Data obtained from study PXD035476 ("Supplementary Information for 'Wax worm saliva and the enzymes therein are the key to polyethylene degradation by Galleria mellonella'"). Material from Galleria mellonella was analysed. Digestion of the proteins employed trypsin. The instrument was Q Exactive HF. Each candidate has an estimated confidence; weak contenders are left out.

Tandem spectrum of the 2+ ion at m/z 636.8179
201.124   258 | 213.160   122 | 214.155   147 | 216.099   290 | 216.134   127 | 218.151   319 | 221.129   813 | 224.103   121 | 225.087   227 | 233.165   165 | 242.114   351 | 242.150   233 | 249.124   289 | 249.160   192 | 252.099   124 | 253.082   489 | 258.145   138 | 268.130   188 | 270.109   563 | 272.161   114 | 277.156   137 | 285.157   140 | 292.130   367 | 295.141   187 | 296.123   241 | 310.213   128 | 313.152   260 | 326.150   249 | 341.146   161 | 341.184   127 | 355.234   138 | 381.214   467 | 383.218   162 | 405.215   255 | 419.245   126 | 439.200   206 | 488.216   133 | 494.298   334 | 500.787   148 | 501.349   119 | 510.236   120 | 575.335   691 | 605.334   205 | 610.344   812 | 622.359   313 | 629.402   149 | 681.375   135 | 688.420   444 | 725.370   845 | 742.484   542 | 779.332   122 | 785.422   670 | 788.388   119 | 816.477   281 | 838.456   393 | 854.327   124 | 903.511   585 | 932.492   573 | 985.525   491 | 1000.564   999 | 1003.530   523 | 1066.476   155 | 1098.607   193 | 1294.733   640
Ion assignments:
218.151 → y2
381.214 → y3
494.298 → y4
622.359 → y5
785.422 → y6
932.492 → y7
1003.530 → y8
270.109 → b2
341.146 → b3
488.216 → b4
779.332 → b6
201.124 → y2-NH3
605.334 → y5-NH3
252.099 → b2-H2O
242.114 → a2
313.152 → a3
405.215 → YQL internal
439.200 → FYQ internal
510.236 → AFYQ internal
Matches:
  D[+57.0215]PAFYQLYAK (0.45)
  [+57.0215]-DPAFYQLYAK (0.25)
  another sequence or form (0.30)
The peaks do not settle the modification site.